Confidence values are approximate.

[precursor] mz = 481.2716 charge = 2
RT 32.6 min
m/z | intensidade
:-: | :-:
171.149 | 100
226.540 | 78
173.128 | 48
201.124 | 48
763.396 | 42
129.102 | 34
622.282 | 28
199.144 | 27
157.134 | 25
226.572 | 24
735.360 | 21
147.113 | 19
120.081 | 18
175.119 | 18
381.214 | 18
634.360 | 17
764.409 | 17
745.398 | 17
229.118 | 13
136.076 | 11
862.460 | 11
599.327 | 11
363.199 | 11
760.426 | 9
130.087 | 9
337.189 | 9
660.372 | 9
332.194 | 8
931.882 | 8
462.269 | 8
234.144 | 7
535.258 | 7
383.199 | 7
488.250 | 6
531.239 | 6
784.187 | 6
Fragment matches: y1 = 147.113 | y2 = 234.144 | y3 = 381.214 | y6 = 634.360 | y7 = 763.396 | y8 = 862.460 | b2 = 199.144 | y1-H2O = 129.102 | y1-NH3 = 130.087 | y3-H2O = 363.199 | y4-H2O = 462.269 | y7-H2O = 745.398 | a2 = 171.149 | int VE-CO = 201.124 | int VE = 229.118 | imm. F = 120.081
Candidate: VVEGPVFSK
Chance of being right: 99%
PTMs: none
Chemical formula: C45H72N10O13
Error: +0.6 ppm
Explained intensity: 53%
Cleavages seen: 6 of 8
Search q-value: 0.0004
Stretches of unproven order: G4-V6

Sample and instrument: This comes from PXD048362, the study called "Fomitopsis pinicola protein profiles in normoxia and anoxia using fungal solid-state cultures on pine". Organism: Fomitopsis pinicola. Proteolytic enzyme: trypsin. Instrument used: Orbitrap Exploris 480.